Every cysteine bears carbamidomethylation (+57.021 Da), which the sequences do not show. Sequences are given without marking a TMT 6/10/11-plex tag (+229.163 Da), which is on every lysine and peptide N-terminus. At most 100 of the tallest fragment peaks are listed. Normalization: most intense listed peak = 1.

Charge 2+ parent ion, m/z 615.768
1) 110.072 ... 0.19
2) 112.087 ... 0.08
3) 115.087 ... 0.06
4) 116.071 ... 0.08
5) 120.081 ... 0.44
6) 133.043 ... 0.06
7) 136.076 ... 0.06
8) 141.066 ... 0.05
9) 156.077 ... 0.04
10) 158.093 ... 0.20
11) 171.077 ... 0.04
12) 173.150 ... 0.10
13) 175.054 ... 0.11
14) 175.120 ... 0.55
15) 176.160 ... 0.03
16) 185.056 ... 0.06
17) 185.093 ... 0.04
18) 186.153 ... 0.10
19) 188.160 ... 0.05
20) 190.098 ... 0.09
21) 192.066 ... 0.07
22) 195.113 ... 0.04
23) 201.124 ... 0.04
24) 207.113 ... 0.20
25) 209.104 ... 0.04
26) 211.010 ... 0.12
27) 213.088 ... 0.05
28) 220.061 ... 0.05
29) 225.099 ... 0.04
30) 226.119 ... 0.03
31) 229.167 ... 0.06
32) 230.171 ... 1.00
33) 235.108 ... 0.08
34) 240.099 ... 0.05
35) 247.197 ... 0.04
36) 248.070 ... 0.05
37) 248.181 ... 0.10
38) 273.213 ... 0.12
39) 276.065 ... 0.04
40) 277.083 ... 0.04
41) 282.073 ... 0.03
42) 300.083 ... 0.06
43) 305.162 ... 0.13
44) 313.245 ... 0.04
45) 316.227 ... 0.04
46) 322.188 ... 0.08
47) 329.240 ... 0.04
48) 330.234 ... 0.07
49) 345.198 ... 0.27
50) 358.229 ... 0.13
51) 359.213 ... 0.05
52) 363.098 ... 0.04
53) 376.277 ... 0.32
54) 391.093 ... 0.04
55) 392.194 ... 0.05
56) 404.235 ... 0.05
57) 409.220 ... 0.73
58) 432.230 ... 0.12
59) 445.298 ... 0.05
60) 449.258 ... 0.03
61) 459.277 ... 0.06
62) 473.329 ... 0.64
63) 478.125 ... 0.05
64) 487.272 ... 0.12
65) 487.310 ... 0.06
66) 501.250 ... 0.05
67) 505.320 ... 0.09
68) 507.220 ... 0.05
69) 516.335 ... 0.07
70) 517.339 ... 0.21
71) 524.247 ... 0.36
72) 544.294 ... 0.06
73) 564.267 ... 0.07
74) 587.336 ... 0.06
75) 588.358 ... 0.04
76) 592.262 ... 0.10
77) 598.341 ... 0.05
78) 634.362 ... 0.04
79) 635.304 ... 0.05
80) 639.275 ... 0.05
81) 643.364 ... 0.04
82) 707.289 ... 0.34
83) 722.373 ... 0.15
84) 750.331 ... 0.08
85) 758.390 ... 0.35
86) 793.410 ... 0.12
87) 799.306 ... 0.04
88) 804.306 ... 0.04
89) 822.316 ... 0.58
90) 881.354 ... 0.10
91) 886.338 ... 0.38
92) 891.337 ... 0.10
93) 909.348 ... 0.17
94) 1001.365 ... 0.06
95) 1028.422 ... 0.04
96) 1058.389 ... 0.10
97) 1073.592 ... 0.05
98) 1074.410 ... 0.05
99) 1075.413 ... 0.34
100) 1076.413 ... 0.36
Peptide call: DSCN[Deamidated]DSFR [99%]
Modifications: deamidation on N4 | Chemical formula: C46[13C]4H76N13[15N]O20S | Theoretical neutral mass: 1229.5186 Da | From protein: Volume-regulated anion channel subunit LRRC8A (Lrrc8a, Q80WG5) | Location: 63-70
Interpreted peaks:
y1 175.12
y2 322.19
y3 409.22
y4 524.25
y5 639.28
y6 799.31
y7 886.34
b1 345.20
b2 432.23
b3 592.26
b4 707.29
b5 822.32
b6 909.35
y1-NH3 158.09
y2-NH3 305.16
y3-NH3 392.19
y4-NH3 507.22
b5-H2O 804.31
b6-H2O 891.34
a2 404.24
a3 564.27
a6 881.35
int SCN[Deamidated] 363.10
int CN[Deamidated]D 391.09
int SCN[Deamidated]D 478.13
imm(R-NH3) 112.09
imm(F) 120.08
imm(C(cam)) 133.04
whole tag 230.17

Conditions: Source organism: Mus musculus.